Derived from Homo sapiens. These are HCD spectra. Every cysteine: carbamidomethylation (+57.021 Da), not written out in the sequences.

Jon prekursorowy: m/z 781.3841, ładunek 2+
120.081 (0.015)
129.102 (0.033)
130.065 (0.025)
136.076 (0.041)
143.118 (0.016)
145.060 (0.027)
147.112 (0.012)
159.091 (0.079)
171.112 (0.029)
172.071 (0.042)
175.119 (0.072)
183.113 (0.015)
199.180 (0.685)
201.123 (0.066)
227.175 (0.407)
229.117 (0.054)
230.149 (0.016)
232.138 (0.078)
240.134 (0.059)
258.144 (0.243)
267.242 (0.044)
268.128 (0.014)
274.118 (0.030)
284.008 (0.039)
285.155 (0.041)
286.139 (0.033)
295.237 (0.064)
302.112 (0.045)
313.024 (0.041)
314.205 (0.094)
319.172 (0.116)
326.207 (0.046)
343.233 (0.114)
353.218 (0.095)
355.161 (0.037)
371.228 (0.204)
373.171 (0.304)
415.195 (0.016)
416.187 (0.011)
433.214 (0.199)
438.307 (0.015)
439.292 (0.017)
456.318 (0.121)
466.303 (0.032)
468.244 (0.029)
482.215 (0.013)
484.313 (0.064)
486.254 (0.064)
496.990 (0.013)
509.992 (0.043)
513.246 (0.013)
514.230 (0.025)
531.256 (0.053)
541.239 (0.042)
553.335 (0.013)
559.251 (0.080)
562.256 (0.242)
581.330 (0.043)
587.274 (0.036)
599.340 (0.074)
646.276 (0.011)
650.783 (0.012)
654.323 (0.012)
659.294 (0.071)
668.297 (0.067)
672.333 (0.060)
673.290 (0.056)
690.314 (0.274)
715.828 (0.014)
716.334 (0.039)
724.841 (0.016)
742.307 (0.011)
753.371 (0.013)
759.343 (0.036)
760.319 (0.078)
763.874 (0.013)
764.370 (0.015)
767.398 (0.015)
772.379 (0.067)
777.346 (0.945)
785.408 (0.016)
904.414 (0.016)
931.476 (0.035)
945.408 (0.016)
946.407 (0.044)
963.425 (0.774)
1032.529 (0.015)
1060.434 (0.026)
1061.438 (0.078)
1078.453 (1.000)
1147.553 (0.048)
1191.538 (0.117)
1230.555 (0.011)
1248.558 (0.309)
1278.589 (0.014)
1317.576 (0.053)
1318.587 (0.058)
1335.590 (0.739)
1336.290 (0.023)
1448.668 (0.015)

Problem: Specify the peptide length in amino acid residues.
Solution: A total of 14 residues.

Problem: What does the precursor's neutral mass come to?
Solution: 1560.754 Da, obtained as 2 × (m/z − 1.00728).

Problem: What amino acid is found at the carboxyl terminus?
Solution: That is arginine (R).

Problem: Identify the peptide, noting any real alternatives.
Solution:
1. LLSGLDWSQENSGR (prob. 0.99)

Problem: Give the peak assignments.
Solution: GL-28 internal = 143.118 | SG internal = 145.060 | immonium W = 159.091 | GL internal = 171.112 | y1 = 175.119 | LS-18 internal = 183.113 | a2 = 199.180 | LS internal = 201.123 | b2 = 227.175 | LD internal = 229.117 | y2 = 232.138 | LSG-18 internal = 240.134 | LSG internal = 258.144 | WS internal = 274.118 | GLD internal = 286.139 | DW internal = 302.112 | b3 = 314.205 | y3 = 319.172 | a4 = 343.233 | b4-18 = 353.218 | b4 = 371.228 | SGLD internal = 373.171 | LDW internal = 415.195 | y4-17 = 416.187 | y4 = 433.214 | a5 = 456.318 | b5-18 = 466.303 | y8^2 = 482.215 | b5 = 484.313 | y5 = 562.256 | b6-18 = 581.330 | b6 = 599.340 | y12-18^2 = 659.294 | y12^2 = 668.297 | y6-17 = 673.290 | y6 = 690.314 | y13-18^2 = 715.828 | y13^2 = 724.841 | y7-18 = 759.343 | y7-17 = 760.319 | p-18^2 = 772.379 | y7 = 777.346 | y8-18 = 945.408 | y8-17 = 946.407 | y8 = 963.425 | y9-18 = 1060.434 | y9 = 1078.453 | y10 = 1191.538 | y11-18 = 1230.555 | y11 = 1248.558 | y12-18 = 1317.576 | y12-18 isotope = 1318.587 | y12 = 1335.590 | y13 = 1448.668

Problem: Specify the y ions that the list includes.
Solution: y1, y2, y3, y4, y5, y6, y7, y8, y9, y10, y11, y12 and y13.

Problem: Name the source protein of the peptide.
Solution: Probable inactive serine protease 37 (PRSS37, A4D1T9), residues 132 to 145.

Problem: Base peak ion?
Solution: m/z 1078.453, ion y9, the last 9 residues (DWSQENSGR), charge 1+.